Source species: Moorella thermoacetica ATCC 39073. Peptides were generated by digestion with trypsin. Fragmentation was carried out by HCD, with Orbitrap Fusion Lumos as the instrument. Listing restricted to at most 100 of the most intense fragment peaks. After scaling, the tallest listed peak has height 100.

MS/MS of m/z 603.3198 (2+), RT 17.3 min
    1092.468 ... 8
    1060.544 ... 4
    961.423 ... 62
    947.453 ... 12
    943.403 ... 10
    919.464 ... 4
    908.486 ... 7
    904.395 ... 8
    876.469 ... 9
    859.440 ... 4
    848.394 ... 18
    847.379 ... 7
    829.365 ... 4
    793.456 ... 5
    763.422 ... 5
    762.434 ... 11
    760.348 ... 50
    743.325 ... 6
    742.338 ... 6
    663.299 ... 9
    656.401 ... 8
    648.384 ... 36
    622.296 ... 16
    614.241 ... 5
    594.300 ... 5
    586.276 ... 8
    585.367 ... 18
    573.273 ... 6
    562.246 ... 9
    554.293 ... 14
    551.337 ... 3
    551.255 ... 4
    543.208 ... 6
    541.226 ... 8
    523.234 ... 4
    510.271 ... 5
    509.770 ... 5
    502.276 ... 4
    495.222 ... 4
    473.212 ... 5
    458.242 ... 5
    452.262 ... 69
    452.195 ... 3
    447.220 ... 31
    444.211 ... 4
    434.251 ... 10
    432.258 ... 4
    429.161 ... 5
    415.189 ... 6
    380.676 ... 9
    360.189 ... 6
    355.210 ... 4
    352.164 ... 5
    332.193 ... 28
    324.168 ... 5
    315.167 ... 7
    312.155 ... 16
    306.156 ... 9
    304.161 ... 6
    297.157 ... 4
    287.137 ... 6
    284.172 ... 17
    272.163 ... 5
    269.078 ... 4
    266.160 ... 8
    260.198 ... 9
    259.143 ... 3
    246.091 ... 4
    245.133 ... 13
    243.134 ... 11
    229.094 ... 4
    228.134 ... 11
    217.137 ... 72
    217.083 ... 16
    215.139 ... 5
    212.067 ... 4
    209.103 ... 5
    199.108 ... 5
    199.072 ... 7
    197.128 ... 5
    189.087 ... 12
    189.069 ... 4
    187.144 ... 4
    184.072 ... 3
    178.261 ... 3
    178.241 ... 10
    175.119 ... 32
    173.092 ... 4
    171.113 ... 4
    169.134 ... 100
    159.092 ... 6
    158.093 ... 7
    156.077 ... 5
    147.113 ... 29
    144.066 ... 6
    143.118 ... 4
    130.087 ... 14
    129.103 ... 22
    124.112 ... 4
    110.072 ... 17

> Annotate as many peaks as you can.
452.262 y4, 648.384 y6, 147.113 y1, 129.103 y1-H2O, 110.072 H immonium, 284.172 y2, 217.083 b2, 312.155 b3-H2O, 130.087 y1-NH3, 189.087 a2, 762.434 y7, 434.251 y4-H2O, 876.469 y8, 306.156 PAH internal, 541.226 b5-NH3, 266.160 y2-H2O, 199.072 b2-H2O, 859.440 y8-NH3, 444.211 b4, 502.276 PVPAH internal, 355.210 y3, 551.337 y5

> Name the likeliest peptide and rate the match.
#1 DTLNNPVPAHK (99%)

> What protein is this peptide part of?
DoxX (Moth_0024, Q2RMH5), residues 160 to 170.

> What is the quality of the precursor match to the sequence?
Theoretical m/z = 603.3173, thus error = +4.2 ppm.

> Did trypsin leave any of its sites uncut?
None were missed.

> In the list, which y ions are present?
y1, y2, y3, y4, y5, y6, y7 and y8.